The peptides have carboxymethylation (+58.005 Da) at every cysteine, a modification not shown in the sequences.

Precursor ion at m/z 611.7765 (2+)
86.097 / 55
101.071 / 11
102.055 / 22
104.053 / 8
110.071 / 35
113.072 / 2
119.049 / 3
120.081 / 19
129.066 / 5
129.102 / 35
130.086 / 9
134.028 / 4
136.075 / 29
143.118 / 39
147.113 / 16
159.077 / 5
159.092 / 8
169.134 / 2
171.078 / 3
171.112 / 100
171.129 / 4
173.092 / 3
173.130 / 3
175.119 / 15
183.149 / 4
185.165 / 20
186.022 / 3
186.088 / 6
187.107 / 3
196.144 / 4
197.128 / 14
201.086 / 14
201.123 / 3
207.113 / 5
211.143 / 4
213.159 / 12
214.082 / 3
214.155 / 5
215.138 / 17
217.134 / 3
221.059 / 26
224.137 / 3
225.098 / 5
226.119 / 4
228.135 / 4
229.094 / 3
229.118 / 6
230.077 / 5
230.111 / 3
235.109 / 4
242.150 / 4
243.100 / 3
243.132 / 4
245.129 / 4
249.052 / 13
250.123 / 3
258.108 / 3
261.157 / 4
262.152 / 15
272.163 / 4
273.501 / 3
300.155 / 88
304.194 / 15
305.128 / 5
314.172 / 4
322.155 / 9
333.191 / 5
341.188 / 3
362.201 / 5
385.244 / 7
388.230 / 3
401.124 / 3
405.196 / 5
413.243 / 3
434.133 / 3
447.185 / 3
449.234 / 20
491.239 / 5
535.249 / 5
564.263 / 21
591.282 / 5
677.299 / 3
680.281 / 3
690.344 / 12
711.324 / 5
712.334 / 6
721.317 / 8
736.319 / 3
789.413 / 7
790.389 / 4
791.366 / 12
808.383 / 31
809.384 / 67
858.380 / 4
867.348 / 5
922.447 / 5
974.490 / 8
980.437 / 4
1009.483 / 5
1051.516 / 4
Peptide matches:
* SCGQVVEEWK (prob. 90%)
Mods: only the fixed ones; Formula: C52H79N13O19S; Theoretical neutral mass: 1221.5336 Da; Precursor error: +4.0 ppm; Cleavages seen: 5 of 9; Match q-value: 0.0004; Precursor neutral mass: 1221.538 Da; Stretches of unproven order: S1-C2, G3-Q4, V6-E8
Explained peaks:
101.071: immonium Q
102.055: immonium E
129.102: y1-H2O
130.086: y1-NH3
147.113: y1
159.092: immonium W
221.059: a2
249.052: b2
333.191: y2
434.133: b4
690.344: y5
789.413: y6
974.490: y8

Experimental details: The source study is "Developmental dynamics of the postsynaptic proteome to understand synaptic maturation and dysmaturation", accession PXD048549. The study covers Callithrix jacchus and Mus musculus. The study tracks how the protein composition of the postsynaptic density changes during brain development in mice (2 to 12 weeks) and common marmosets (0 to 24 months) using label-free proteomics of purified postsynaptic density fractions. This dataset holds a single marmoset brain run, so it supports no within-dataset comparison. The sample: health: normal; time: adult; extract: postsynaptic density fraction. The proteins had been digested by trypsin. Instrument and fragmentation method: Q Exactive HF-X, HCD.